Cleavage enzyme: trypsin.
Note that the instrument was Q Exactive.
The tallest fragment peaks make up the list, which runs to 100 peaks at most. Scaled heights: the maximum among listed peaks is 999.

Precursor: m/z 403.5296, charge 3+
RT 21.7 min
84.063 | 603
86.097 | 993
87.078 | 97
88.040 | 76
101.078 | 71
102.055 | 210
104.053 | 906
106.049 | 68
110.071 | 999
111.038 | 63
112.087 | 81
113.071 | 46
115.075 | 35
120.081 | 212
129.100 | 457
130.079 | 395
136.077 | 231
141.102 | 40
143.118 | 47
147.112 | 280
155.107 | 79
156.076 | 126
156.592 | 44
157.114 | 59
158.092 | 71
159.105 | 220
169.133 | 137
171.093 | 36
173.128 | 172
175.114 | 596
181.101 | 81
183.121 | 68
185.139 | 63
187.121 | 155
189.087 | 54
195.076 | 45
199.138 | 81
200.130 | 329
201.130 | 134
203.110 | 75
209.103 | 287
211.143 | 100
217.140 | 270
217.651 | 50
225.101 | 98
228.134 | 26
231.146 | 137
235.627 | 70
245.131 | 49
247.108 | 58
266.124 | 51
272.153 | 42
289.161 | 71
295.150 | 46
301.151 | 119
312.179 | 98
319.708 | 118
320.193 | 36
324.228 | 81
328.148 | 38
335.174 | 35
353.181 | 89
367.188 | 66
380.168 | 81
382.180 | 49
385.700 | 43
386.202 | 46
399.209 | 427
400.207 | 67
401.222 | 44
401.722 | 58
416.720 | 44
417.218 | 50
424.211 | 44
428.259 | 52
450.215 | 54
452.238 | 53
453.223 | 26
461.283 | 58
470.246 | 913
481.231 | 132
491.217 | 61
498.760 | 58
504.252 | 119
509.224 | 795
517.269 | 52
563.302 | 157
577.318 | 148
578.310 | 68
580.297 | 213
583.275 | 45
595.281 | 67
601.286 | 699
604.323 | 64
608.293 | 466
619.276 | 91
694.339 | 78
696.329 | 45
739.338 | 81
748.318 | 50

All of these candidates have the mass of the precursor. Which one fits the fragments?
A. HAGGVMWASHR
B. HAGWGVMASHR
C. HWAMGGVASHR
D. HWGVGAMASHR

Choice B (HAGWGVMASHR). In terms of matched b and y ions, the counts are 8 for A, 12 for B, 6 for C and 9 for D.

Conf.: 99%
Assignments:
M immonium: 104.05
H immonium: 110.07
R-NH3 immonium: 112.09
y2^2+: 156.59
y1-NH3: 158.09
b2: 209.10
y4^2+: 235.63
b3: 266.12
y2-NH3: 295.15
y5^2+: 301.15
y2: 312.18
y3-NH3: 382.18
y3: 399.21
y4-H2O: 452.24
y4-NH3: 453.22
y4: 470.25
a5: 481.23
b5-H2O: 491.22
b5: 509.22
a6: 580.30
y5-H2O: 583.28
y5: 601.29
b6: 608.29
b7: 739.34